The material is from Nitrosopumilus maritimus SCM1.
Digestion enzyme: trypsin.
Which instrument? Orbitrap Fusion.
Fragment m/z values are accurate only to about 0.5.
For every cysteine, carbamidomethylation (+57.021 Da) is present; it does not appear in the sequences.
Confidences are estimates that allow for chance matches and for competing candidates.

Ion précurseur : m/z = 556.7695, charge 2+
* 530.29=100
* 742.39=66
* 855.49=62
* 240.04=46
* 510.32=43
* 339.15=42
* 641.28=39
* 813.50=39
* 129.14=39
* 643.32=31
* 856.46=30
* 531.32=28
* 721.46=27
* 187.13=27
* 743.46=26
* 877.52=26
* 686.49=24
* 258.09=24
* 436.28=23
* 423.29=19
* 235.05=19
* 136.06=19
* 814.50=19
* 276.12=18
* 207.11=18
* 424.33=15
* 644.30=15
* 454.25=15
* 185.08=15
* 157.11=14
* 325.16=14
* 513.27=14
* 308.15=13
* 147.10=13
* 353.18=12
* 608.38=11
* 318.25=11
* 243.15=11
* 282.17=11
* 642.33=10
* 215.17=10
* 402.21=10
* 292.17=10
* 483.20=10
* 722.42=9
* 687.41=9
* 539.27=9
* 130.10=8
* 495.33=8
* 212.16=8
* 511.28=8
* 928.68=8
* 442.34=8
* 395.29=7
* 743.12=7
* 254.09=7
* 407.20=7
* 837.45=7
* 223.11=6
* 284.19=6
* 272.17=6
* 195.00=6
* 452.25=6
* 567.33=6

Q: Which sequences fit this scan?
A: EQLTMSFEK (firm)

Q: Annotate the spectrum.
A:
m/z 147.10: y1
m/z 276.12: y2
m/z 423.29: y3
m/z 510.32: y4
m/z 641.28: y5
m/z 742.39: y6
m/z 855.49: y7
m/z 258.09: b2
m/z 129.14: y1-H2O
m/z 240.04: b2-H2O
m/z 353.18: b3-H2O
m/z 454.25: b4-H2O
m/z 511.28: y4 M+1
m/z 642.33: y5 M+1
m/z 856.46: y7 M+1

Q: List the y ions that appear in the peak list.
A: y1, y2, y3, y4, y5, y6 and y7.

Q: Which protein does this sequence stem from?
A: Aspartate--tRNA(Asp/Asn) ligase (aspS, A9A1D2), residues 204 to 212.